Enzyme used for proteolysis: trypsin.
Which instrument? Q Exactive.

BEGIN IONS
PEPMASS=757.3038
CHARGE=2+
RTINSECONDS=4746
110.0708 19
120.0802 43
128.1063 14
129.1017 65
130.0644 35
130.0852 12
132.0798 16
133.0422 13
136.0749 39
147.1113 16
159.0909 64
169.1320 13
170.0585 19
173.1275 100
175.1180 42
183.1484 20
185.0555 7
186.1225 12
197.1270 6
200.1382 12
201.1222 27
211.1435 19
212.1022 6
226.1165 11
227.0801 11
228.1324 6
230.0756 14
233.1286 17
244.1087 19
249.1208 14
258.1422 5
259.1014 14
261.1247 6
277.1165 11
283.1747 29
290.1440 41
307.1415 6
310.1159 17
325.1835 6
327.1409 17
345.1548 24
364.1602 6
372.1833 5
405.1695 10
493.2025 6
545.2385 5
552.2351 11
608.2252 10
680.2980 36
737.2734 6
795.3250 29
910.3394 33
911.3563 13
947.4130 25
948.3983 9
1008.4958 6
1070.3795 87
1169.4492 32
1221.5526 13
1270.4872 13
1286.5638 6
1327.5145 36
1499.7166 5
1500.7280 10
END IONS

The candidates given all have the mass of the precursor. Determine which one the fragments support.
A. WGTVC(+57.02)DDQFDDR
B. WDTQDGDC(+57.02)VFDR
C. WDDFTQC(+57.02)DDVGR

A = WGTVC(+57.02)DDQFDDR.

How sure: very strong
Ions assigned: 173.13 int(TV-CO) | 1070.38 y8 | 159.09 imm(W) | 120.08 imm(F) | 175.12 y1 | 290.14 y2 | 680.30 y5 | 1327.51 y11 | 910.34 y7 | 1169.45 y9 | 795.33 y6 | 201.12 int(TV) | 345.15 b3 | 244.11 b2 | 327.14 b3-H2O | 133.04 imm(C(cam)) | 1270.49 y10 | 552.24 y4 | 405.17 y3 | 258.14 int(GTV)